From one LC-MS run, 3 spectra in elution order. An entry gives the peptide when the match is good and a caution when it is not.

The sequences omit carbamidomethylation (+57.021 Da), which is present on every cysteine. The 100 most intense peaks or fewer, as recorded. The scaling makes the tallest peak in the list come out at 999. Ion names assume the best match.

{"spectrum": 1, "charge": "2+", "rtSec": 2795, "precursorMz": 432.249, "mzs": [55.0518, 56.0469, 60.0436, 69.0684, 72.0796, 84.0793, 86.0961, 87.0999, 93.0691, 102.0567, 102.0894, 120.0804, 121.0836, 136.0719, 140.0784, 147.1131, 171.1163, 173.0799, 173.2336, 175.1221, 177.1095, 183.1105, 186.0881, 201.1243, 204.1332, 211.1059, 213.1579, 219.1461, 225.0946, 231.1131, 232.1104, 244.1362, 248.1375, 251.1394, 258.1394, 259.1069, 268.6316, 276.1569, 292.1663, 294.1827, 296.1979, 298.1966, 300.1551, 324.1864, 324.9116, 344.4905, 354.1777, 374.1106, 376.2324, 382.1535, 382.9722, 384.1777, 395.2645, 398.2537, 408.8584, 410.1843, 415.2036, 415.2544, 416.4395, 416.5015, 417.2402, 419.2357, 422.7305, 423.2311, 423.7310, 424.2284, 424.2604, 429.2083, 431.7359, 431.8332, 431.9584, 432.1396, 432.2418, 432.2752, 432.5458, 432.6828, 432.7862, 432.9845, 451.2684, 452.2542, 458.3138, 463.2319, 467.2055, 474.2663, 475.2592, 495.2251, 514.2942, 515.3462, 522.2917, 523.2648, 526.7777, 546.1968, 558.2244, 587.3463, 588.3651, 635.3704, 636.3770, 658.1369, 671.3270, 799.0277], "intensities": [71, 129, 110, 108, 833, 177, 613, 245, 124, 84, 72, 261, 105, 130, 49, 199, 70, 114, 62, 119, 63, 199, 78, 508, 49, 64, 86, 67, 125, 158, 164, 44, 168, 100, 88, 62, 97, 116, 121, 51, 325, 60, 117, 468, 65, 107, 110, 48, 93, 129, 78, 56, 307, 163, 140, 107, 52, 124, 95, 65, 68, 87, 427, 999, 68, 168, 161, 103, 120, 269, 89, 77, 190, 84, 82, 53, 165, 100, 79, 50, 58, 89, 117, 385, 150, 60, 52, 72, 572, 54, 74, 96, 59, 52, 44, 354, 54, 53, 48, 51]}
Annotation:
mz,ion
423.2311,y3
72.0796,imm V
86.0961,imm L/I
522.2917,y4
201.1243,a2
324.1864,b3-H2O
635.3704,y5
120.0804,imm F
147.1131,y1
276.1569,y2
102.0567,a1
211.1059,b2-H2O
636.3770,y5 iso1
Top candidate: EVIVFEK
How sure: 60%
Not ruled out: none

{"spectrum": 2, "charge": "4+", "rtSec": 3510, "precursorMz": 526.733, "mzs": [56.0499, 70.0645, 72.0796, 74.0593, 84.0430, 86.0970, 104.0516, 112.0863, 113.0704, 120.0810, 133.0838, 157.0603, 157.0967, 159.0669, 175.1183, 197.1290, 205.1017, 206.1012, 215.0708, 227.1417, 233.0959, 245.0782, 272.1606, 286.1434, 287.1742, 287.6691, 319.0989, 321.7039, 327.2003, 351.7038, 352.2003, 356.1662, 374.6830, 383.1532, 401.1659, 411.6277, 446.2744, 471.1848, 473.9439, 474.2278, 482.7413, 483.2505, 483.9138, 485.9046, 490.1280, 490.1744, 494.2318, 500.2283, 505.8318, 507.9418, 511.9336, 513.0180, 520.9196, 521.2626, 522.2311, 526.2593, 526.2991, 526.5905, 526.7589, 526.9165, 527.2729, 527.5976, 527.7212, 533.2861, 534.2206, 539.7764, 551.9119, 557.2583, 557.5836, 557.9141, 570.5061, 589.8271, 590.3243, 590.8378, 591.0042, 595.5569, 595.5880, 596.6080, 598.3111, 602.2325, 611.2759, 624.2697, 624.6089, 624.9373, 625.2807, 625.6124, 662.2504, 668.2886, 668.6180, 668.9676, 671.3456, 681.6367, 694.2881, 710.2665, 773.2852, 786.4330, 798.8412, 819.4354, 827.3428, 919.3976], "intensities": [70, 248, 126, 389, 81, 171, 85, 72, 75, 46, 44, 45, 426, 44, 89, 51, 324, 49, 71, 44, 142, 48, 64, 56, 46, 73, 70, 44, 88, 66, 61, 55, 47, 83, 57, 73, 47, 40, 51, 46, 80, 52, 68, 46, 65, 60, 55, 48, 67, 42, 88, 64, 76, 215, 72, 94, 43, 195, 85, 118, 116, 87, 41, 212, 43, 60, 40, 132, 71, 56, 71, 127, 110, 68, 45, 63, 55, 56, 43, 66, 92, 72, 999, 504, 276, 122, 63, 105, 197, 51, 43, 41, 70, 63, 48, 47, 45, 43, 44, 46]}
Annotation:
mz,ion
624.6089,y15^3
74.0593,a1
205.1017,a2
668.6180,y16^3 iso1
86.0970,imm L/I
233.0959,b2
557.2583,y13^3
668.2886,y16^3
175.1183,y1
104.0516,imm M
84.0430,imm E-H2O
482.7413,y7^2
522.2311,precursor-H2O^4
112.0863,imm R-NH3
351.7038,y5^2
595.5880,y14^3
474.2278,y7-NH3^2
287.1742,y4^2
120.0810,imm F
Top candidate: TMSDGDDRFDFDELRER
How sure: 60%
Not ruled out: none

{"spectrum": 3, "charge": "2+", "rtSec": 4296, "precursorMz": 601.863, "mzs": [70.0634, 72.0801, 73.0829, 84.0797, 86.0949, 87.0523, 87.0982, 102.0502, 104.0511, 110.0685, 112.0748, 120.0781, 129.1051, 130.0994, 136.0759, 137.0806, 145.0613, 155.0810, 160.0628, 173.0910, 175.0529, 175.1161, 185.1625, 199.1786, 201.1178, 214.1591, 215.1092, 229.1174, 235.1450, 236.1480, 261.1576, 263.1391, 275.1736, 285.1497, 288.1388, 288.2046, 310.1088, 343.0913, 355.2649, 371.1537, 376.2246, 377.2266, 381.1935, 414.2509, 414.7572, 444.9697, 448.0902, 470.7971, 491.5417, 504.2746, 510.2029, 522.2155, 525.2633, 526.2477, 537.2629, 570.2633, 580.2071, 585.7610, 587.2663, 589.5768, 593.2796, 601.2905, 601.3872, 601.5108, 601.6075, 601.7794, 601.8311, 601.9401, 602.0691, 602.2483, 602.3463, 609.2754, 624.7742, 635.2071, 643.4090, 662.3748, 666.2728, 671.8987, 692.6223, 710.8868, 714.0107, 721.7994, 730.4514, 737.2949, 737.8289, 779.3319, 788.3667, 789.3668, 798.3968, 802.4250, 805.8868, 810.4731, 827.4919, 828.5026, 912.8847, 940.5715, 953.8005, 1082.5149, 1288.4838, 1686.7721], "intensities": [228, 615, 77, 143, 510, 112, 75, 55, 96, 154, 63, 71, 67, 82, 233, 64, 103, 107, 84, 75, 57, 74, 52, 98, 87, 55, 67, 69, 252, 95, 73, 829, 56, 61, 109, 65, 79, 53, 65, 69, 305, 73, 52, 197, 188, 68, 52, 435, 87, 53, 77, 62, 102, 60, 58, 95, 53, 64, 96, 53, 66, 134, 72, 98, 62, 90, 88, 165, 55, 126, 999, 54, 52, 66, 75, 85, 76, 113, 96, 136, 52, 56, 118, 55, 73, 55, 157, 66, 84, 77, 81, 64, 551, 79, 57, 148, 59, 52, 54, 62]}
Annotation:
mz,ion
263.1391,b2
72.0801,imm V
827.4919,y8
86.0949,imm L/I
470.7971,y9^2
376.2246,b3
235.1450,a2
136.0759,imm Y
70.0634,imm P
414.2509,y8^2
940.5715,y9
84.0797,imm K-NH3
730.4514,y7
236.1480,a2 iso1
828.5026,y8 iso1
73.0829,imm V iso1
643.4090,y6
87.0982,imm L/I iso1
261.1576,y2
377.2266,b3 iso1
137.0806,imm Y iso1
810.4731,y8-NH3
Top candidate: VYLPSIVAVNK
How sure: 65%
Not ruled out: none

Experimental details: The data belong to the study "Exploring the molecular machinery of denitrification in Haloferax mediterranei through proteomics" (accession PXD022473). Material from Haloferax mediterranei ATCC 33500 was analysed. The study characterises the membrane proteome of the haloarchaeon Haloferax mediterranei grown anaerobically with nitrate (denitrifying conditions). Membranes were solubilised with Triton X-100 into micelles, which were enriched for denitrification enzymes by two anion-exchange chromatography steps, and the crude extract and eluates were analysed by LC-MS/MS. Conditions of this sample: strain: R-4 (ATCC 33500); material: membrane fraction (detergent micelles); genotype: wild type; treatment: anaerobic with 50 mM nitrate (denitrifying); time: 6 days anaerobic incubation; medium: 20% salt water with 0.5% yeast extract; extract: Triton X-100 solubilised membrane proteins; method: reversed-phase peptide LC, positive ESI QTOF, Auto MS/MS. The proteins were cleaved with trypsin. Fragmentation mode: CID.